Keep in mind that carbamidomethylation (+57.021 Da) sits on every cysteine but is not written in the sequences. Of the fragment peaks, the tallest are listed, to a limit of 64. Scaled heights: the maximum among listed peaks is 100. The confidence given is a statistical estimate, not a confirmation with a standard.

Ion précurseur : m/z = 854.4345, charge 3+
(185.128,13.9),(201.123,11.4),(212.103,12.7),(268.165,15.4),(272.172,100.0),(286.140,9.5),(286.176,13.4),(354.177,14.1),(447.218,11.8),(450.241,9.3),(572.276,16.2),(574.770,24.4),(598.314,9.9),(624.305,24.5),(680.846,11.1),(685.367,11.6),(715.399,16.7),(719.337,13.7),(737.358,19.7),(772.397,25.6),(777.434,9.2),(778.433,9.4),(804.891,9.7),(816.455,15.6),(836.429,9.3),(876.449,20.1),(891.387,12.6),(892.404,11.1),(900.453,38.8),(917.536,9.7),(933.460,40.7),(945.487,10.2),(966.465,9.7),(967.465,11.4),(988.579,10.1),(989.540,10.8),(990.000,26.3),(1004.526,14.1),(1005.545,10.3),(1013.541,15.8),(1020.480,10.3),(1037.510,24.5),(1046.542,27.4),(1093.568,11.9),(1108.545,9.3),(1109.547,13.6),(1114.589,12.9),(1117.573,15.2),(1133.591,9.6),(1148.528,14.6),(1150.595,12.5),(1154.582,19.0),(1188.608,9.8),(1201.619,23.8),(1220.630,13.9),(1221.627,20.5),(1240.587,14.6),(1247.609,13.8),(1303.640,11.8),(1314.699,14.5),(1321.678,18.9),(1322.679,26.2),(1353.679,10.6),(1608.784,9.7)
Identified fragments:
- y2, 272.172
- b5, 450.241
- y5, 572.276
- b12^2, 574.770
- b13^2, 624.305
- b14^2, 680.846
- y6, 685.367
- b8-18, 719.337
- b8, 737.358
- y7, 772.397
- y8, 900.453
- y9, 1013.541
- b11, 1020.480
- y10, 1114.589
- b12, 1148.528
- y11, 1201.619
- b13, 1247.609
- y12, 1314.699
ID: GAHLAADTPADQVLSTIQSLNADPR
Match confidence: 99%
Competing matches: none close
Modifications: none | Formula: C108H177N33O39 | Calculated mass: 2560.2881 Da | Matched intensity: 38% | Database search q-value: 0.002 | Observed mass: 2560.282 Da | Stretches of unproven order: G1-A5, A6-T8, P9-D11, N21-D23, P24-R25

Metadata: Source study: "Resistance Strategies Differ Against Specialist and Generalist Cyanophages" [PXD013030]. Sample details: organism: Synechococcus; treatment: cyanophage infection. Cleaved with trypsin. Spectra from Q Exactive, fragmentation method HCD.